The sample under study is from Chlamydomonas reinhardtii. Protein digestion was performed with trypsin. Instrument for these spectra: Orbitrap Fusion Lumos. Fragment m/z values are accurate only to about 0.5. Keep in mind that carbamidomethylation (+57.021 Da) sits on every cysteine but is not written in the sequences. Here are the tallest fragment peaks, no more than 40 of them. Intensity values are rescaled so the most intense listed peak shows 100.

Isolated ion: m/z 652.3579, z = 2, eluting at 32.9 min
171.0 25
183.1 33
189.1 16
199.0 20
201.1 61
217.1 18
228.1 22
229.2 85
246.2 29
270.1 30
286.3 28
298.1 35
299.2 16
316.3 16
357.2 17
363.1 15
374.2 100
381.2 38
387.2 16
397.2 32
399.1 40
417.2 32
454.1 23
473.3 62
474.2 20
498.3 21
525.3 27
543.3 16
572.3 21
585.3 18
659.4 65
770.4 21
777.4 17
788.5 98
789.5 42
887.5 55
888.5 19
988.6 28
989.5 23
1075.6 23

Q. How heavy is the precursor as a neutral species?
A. Applying (m/z − 1.00728) × 2 yields 1302.701 Da.

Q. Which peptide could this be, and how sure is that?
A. LDSTVESVVGAVK
Estimated confidence: 0.99

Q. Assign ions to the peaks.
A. {"201.1": "a(2)", "228.1": "y(2)-18", "229.2": "b(2)", "246.2": "y(2)", "298.1": "b(3)-18", "316.3": "b(3)", "357.2": "y(4)-17", "374.2": "y(4)", "399.1": "b(4)-18", "417.2": "b(4)", "473.3": "y(5)", "474.2": "y(5)+i", "498.3": "b(5)-18", "572.3": "y(6)", "659.4": "y(7)", "770.4": "y(8)-18", "788.5": "y(8)", "789.5": "y(8)+i", "887.5": "y(9)", "888.5": "y(9)+i", "988.6": "y(10)", "1075.6": "y(11)"}

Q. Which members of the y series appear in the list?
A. y2, y4, y5, y6, y7, y8, y9, y10 and y11.

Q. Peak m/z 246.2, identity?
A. The ion y(2) gives the peak at m/z 246.2; it corresponds to the last 2 residues (VK), charge 1+.

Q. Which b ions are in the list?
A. b2, b3 and b4.